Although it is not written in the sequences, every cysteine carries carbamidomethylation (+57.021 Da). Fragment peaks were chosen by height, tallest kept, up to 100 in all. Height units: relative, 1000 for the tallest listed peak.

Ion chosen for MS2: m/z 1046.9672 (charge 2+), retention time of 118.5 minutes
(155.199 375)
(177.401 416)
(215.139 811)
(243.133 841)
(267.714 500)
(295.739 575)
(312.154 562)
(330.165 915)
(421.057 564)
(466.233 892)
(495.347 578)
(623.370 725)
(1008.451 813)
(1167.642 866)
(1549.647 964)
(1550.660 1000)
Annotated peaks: 466.233 -> y4, 1549.647 -> y13, 243.133 -> b2 +LE, 330.165 -> b3 +S, 312.154 -> b3-H2O, 215.139 -> a2, 1550.660 -> y13 M+1
Candidate peptides:
1) LESLTADEYDEDVFAM(+15.99)TK: 60%

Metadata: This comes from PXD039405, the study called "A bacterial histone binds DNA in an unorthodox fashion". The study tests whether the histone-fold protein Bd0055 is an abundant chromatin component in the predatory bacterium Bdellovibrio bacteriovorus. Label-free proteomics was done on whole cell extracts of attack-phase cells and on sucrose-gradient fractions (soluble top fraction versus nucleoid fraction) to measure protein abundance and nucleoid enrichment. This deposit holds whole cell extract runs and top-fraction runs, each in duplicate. The sample: organism: Bdellovibrio bacteriovorus; material: cells; extract: whole cell extract; method: Q Exactive, HCD, 120 min gradient. The digestion used trypsin. Fragment ions were generated by HCD.